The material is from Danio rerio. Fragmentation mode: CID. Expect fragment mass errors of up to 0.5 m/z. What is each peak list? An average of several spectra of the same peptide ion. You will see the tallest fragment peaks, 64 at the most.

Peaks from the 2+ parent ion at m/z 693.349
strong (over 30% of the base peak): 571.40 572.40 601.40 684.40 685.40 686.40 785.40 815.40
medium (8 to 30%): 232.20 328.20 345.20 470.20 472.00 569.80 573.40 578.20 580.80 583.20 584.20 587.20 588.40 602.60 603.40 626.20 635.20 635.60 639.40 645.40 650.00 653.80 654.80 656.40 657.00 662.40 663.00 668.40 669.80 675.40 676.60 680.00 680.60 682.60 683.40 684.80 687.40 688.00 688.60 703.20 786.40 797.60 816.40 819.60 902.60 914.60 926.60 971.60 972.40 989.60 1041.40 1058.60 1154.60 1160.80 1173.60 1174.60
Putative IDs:
* VLDSGEVDPEIGR (confidence 99%)
Mods: none
Ions assigned:
232.20  y2
328.20  b3
345.20  y3
571.40  y5
601.40  b6
602.60  b6 iso1
668.40  y6-H2O
684.40  p-H2O²⁺
686.40  y6
687.40  y6 iso1
785.40  y7
786.40  y7 iso1
815.40  b8
816.40  b8 iso1
914.60  y8
971.60  y9
972.40  y9 iso1
1058.60  y10
1154.60  b11
1173.60  y11
1174.60  y11 iso1